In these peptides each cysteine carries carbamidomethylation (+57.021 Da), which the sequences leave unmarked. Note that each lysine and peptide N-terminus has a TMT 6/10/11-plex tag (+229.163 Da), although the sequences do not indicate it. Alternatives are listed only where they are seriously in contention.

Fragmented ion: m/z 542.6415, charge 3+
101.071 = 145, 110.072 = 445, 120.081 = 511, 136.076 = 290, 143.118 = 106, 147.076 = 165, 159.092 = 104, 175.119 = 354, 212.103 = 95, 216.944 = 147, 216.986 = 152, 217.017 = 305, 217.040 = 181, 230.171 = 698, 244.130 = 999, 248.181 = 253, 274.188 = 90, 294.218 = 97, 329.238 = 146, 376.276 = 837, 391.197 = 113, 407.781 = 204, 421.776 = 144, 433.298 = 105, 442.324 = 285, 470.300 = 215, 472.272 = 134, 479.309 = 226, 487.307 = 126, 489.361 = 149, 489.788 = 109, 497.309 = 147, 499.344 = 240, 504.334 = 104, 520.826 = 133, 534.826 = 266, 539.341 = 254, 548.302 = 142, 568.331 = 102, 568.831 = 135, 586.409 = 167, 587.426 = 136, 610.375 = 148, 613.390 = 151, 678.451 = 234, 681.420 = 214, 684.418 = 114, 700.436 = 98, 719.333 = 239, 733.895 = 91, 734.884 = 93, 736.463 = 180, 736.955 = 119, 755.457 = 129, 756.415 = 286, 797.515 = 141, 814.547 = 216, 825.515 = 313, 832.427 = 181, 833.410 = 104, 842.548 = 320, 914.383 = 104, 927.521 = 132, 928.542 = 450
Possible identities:
#1 NCSQLIAAYK (98%)
Formula: C66[13C]8H122N16[15N]2O20S
Calculated monoisotopic mass: 1624.9013 Da
Precursor mass error: +0.9 ppm
Bond coverage: 6 of 9
Precursor neutral mass: 1624.903 Da
Order not fixed by the main ion series: N1-Q4
Peak annotations:
Imm-Q: 101.071
Imm-Y: 136.076
whole tag: 230.171
y1: 376.276
y2: 539.341
y3: 610.375
y4: 681.420
b4: 719.333
b5: 832.427

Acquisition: The biological source of the sample is Rattus norvegicus. The sample: material: adenohypophysis; multiplexed conditions: negative control and GnRH (gonadorelin) treated. Protease used: trypsin. Fragment spectra were generated by HCD and measured on Q Exactive HF.